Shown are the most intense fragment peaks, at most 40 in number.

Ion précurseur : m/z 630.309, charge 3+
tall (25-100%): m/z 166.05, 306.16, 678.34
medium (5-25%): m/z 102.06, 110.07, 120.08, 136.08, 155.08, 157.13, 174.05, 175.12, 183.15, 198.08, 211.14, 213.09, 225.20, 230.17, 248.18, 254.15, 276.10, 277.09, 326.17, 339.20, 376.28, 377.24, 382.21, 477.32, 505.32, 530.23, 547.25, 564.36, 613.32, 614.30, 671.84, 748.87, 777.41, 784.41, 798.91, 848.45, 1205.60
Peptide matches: {"[+229.1629]-FWDVALEDHPGVQM[+15.9949]": 0.99}
Mods: a TMT 6/10/11-plex tag on the N-terminus and oxidation on M14
Elemental formula: C83[13C]4H126N19[15N]O25S
Theoretical neutral mass: 1887.9028 Da
Bond coverage: 8 of 13
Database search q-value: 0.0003
From protein: sulfate adenylyltransferase (sat, A0A6P1ZKR7)
Residues the ladder does not order: W2-D3, L6-D8, P10-G11, V12-Q13
Identified fragments: imm(E) = 102.06; imm(H) = 110.07; imm(F) = 120.08; int. PG = 155.08; y1 = 166.05; whole tag = 230.17; int. PGV = 254.15; y2-H2O = 276.10; y2-NH3 = 277.09; b1 = 377.24; int. PGVQ = 382.21; y5-NH3 = 530.23; y5 = 547.25; b9++ = 671.84; b3 = 678.34; b11++ = 748.87; b4 = 777.41; b5 = 848.45; b8 = 1205.60

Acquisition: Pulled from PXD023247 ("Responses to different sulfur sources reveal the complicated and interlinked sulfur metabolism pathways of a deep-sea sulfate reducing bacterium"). Organism(s): Oceanidesulfovibrio marinus. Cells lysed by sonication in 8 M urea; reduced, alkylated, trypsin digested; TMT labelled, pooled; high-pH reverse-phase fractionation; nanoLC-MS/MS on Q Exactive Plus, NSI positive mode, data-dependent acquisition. Conditions of this sample: run type: fraction series; strain: CS1; material: cells. The protein sample was treated with trypsin for digestion. The spectra come from Q Exactive Plus, and fragmentation was by HCD.